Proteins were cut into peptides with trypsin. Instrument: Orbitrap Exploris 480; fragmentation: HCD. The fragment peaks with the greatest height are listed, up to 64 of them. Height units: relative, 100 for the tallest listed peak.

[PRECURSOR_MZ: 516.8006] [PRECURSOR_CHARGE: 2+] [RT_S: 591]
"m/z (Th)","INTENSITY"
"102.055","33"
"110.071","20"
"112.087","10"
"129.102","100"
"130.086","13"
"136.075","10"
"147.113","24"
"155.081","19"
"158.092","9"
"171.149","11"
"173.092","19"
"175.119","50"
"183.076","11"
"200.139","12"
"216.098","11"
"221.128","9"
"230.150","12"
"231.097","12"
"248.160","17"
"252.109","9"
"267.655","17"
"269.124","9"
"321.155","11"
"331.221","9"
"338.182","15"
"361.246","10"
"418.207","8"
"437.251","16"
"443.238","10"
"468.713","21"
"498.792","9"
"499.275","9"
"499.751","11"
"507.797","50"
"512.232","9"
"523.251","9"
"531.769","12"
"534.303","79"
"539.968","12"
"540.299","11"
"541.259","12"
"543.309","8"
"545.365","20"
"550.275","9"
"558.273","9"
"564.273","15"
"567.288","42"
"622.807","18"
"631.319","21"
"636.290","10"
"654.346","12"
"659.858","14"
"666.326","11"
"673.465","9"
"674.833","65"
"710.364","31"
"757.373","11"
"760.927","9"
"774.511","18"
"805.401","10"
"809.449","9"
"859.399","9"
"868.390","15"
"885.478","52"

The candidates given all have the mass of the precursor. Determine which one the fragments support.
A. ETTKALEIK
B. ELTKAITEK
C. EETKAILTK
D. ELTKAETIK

Pick C, EETKAILTK. Matching b and y ions: 2 for A, 2 for B, 6 for C and 3 for D.

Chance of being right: 99%
Fragment assignments: 129.10: y1-H2O, 507.80: p-H2O 2+, 102.06: a1, 147.11: y1, 545.37: y5, 774.51: y7, 248.16: y2, 130.09: y1-NH3, 654.35: b6-H2O, 231.10: a2, 230.15: y2-H2O, 541.26: b5-H2O, 361.25: y3, 673.47: y6